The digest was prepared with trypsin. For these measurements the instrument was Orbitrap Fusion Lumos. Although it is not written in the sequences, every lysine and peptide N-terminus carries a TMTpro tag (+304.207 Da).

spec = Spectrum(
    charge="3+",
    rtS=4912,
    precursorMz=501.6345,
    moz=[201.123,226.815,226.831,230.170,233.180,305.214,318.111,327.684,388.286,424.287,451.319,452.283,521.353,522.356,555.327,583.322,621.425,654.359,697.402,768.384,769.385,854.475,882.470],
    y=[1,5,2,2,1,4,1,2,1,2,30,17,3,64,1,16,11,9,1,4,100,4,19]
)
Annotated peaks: 451.319 y1, 522.356 y2, 621.425 y3, 452.283 b1, 583.322 b2, 654.359 b3, 769.385 b4, 882.470 b5, 424.287 a1, 555.327 a2, 854.475 a5, 318.111 int. MAD, 305.214 tag ion
Peptide call: FMADLVAK 99%
Modified residues: only the fixed ones
Chemical formula: C57[13C]14H117N11[15N]4O17S
Calculated mass: 1501.8824 Da
Error: -0.5 ppm
Matched intensity: 92%
Bonds covered: 7 of 7
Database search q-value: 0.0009
Neutral mass: 1501.882 Da
Residues whose order the peaks leave open: none